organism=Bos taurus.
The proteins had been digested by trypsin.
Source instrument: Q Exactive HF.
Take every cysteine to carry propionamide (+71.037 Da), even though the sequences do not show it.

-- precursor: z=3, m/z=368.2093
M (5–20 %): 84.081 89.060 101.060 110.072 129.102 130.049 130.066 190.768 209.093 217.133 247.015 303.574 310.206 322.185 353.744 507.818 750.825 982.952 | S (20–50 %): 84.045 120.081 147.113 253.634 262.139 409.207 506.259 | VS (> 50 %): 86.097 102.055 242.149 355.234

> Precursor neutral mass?
The neutral mass is 1101.606 Da, from (m/z − 1.00728) × 3.

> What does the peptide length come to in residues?
The peptide has 9 residues.

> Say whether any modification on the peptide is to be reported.
No, there is none to report.

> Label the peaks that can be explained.
147.113: y1; 262.139: y2; 409.207: y3; 506.259: y4; 253.634: y4++; 242.149: b2; 355.234: b3; 129.102: y1-H2O; 84.045: imm(E-H2O); 84.081: imm(K-NH3); 86.097: imm(L/I); 102.055: imm(E); 120.081: imm(F)

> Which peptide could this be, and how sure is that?
LQLLEPFDK
Estimated confidence: 0.99